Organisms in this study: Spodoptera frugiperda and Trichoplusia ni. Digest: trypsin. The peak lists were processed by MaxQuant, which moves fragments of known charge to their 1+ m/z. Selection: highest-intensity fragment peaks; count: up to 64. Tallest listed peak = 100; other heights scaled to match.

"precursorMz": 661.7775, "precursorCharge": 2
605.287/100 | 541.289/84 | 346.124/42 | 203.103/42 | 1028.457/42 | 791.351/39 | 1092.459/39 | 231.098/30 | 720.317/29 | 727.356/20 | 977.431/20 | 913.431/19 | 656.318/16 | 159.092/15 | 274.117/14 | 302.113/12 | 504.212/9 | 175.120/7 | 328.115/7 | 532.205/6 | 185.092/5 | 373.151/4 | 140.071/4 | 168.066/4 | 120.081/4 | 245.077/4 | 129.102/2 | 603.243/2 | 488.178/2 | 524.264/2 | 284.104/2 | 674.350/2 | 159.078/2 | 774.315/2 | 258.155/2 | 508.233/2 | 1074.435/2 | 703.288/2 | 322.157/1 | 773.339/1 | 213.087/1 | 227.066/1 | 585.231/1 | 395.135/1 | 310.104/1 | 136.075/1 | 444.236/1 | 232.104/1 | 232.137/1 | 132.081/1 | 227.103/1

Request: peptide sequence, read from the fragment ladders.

Precursor (2+) at m/z 661.7775: neutral mass 1321.540 Da.

From a start of water plus a proton (19.018), the y ions read from the C-terminal end:
y1 175.120: +156.102 = R
y2 322.157: +147.037 = M(+15.99)
y3 508.233: +186.076 = W
y4 605.287: +97.054 = P
y5 720.317: +115.030 = D
y6 791.351: +71.034 = A
y7 977.431: +186.080 = W
y8 1092.459: +115.028 = D
Step from the last y ion to MH+: 230.09 = maybe E + T; order not shown

b ions: N-terminus first, starting mass one proton (1.007):
b2 231.098: +230.091 = maybe E + T, or M + V; order not shown
b3 346.124: +115.026 = D
b4 532.205: +186.081 = W
b5 603.243: +71.038 = A

Putting the steps together: {230.091}DWADPWM(ox)R. This is not a full sequence.

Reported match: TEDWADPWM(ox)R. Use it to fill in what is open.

- TE: calculated 230.090, observed 230.091
Total: 1321.540 Da calculated, 1321.540 Da from the precursor.

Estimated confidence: very strong, 99%
Matched peaks:
  175.120 y1
  322.157 y2
  508.233 y3
  605.287 y4
  720.317 y5
  791.351 y6
  977.431 y7
  1092.459 y8
  231.098 b2
  346.124 b3
  532.205 b4
  603.243 b5
  258.155 y2-CH4SO
  444.236 y3-CH4SO
  541.289 y4-CH4SO
  656.318 y5-CH4SO
  703.288 y5-NH3
  727.356 y6-CH4SO
  773.339 y6-H2O
  913.431 y7-CH4SO
  1028.457 y8-CH4SO
  213.087 b2-H2O
  328.115 b3-H2O
  585.231 b5-H2O
  203.103 a2
  504.212 a4
  227.066 internal ED-H2O
  245.077 internal ED
  274.117 internal DW-CO
  302.113 internal DW
  373.151 internal DWA
  488.178 internal DWAD
  159.092 immonium W